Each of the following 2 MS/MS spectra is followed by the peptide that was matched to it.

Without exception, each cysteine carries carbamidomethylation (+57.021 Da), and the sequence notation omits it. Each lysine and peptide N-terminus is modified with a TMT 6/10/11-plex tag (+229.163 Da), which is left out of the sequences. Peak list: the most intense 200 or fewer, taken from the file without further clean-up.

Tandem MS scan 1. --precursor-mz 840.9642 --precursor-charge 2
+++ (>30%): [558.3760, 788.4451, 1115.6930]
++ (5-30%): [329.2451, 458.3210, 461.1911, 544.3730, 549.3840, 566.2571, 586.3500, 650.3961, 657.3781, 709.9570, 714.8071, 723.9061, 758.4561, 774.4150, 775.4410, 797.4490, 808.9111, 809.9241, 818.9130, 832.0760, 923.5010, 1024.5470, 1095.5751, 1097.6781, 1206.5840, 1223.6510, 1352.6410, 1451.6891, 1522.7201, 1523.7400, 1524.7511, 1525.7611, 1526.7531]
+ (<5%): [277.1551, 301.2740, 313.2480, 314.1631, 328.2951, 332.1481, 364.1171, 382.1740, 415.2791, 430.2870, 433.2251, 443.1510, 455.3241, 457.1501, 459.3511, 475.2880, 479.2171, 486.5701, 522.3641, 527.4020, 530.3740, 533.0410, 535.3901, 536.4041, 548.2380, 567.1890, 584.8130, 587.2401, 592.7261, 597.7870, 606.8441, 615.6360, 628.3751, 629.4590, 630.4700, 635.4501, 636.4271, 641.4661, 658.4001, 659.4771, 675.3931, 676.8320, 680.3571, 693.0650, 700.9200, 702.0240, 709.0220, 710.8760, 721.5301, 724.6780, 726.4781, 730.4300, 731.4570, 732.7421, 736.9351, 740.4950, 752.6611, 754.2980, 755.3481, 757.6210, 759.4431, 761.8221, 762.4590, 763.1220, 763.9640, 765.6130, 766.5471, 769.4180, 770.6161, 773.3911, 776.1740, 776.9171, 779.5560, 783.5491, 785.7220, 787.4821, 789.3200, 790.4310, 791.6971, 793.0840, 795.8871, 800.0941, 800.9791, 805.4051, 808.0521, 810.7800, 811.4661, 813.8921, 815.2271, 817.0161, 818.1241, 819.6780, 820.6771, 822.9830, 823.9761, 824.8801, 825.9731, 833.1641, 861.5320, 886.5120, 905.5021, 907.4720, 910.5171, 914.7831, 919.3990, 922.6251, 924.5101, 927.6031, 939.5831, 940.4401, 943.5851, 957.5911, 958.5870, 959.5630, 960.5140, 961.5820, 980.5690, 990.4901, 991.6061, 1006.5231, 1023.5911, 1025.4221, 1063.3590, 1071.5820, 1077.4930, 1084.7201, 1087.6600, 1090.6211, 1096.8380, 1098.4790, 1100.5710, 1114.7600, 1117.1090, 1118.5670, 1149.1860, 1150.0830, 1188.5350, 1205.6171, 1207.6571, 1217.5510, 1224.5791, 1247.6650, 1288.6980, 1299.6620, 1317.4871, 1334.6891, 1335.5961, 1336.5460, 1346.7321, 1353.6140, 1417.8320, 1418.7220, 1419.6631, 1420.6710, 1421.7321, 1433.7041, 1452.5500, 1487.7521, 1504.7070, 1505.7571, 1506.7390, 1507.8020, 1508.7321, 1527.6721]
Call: VEQATKPSFES
Certainty: confident, 99%
Chemical formula: C69[13C]8H123N15[15N]2O24; Mass error: +0.1 ppm; Matched intensity: 42%; Protein match: RNA-binding motif protein, X chromosome (RBMX, P38159); Location: 81-91; Taxon: Homo sapiens; Stretches of unproven order: P7-S8
Annotated peaks: b1 = 329.2451 | y3 = 382.1740 | a2 = 430.2870 | int(KP) = 455.3241 | y5-H2O = 548.2380 | y5 = 566.2571 | b3 = 586.3500 | b8++ = 650.3961 | b4 = 657.3781 | y10++ = 676.8320 | b9++ = 723.9061 | a5 = 730.4300 | b5 = 758.4561 | b10++ = 788.4451 | y6-H2O = 905.5021 | y6 = 923.5010 | y6 iso1 = 924.5101 | y7-H2O = 1006.5231 | y7 = 1024.5470 | y8 = 1095.5751 | b6-H2O = 1097.6781 | b6 = 1115.6930 | y9-H2O = 1205.6171 | y9-NH3 = 1206.5840 | y9 = 1223.6510 | y10-H2O = 1334.6891 | y10 = 1352.6410

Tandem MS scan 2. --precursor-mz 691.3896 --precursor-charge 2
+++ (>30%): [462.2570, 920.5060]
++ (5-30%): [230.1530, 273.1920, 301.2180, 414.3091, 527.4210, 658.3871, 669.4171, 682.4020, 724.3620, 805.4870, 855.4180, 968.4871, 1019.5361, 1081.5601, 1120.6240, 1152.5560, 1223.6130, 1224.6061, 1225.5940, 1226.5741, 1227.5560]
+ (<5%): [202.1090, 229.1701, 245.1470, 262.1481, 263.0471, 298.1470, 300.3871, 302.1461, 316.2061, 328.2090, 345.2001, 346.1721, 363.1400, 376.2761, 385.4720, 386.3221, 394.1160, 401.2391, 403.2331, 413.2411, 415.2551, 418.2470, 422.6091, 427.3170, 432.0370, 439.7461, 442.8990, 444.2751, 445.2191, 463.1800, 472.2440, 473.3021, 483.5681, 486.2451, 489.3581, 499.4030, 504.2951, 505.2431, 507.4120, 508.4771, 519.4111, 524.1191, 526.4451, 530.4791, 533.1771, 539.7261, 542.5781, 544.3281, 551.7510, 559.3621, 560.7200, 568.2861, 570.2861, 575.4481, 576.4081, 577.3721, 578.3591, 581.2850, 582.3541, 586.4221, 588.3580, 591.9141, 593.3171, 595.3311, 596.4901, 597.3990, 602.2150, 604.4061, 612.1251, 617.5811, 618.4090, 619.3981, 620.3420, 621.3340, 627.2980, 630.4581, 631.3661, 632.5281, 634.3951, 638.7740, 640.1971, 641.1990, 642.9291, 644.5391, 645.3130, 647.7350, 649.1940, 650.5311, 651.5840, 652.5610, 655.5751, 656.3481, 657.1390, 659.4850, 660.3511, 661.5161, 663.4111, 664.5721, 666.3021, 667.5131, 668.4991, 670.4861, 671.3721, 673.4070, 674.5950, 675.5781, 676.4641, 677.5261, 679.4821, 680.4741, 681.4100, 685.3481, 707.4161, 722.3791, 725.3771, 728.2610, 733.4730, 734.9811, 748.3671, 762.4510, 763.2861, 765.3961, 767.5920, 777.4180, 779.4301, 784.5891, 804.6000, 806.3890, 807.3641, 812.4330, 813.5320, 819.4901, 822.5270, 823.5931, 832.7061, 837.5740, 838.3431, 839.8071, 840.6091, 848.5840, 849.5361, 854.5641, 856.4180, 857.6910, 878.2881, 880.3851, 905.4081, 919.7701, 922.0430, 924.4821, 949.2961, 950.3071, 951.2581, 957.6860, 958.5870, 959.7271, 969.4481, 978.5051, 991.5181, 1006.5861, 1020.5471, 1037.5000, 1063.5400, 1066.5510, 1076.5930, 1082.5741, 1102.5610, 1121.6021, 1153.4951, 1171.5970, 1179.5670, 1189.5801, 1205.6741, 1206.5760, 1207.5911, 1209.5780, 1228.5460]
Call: AIIMFDVTSR
Certainty: confident, 99%
Chemical formula: C59[13C]4H105N14[15N]O17S; Mass error: +0.6 ppm; Matched intensity: 46%; Protein match: GTP-binding nuclear protein Ran (RAN, P62826); Location: 86-95; Taxon: Homo sapiens; Stretches of unproven order: V7-T8, S9-R10
Annotated peaks: y2 = 262.1481 | y3-NH3 = 346.1721 | y4 = 462.2570 | precursor-H2O++ = 682.4020 | y6 = 724.3620 | y6 iso1 = 725.3771 | b5 = 805.4870 | y7 = 855.4180 | y7 iso1 = 856.4180 | b6 = 920.5060 | y8 = 968.4871 | y9-H2O = 1063.5400 | y9 = 1081.5601 | y9 iso1 = 1082.5741 | b8 = 1120.6240

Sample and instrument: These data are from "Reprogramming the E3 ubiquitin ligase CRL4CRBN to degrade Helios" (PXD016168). The sample was sourced from Homo sapiens. Peptides were produced with trypsin as the protease. MS instrument: Orbitrap Fusion Lumos | fragmentation: CID.